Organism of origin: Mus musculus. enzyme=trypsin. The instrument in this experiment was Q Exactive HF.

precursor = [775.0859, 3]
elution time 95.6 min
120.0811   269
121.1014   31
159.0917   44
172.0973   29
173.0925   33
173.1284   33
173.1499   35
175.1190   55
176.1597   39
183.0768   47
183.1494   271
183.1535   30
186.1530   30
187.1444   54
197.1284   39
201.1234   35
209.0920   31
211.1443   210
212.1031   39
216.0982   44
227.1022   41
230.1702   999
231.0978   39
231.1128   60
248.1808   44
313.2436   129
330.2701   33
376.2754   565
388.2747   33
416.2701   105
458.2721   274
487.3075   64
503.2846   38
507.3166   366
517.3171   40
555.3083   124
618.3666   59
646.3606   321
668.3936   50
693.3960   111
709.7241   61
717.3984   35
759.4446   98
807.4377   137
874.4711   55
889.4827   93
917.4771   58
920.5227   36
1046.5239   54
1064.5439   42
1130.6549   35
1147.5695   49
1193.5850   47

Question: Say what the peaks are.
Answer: 120.0811 = Imm-F | 159.0917 = Imm-W | 173.0925 = a2 | 183.0768 = b2-H2O | 230.1702 = tag ion | 376.2754 = y1 | 507.3166 = y2 | 693.3960 = y3 | 717.3984 = internal TEK(+229.16)E | 807.4377 = y4 | 889.4827 = a6 | 917.4771 = b6 | 920.5227 = y5 | 1064.5439 = b7 | 1130.6549 = y7 | 1193.5850 = b8

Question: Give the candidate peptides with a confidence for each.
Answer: EATEK(+229.16)EFEPLLNWMK(+229.16) - near certain

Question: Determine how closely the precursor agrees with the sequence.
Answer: Referenced to the computed m/z of 775.0851, the error is +1.0 ppm.

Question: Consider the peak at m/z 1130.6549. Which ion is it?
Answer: The identity of the m/z 1130.6549 peak is y7: the last 7 residues (PLLNWMK), charge 1+.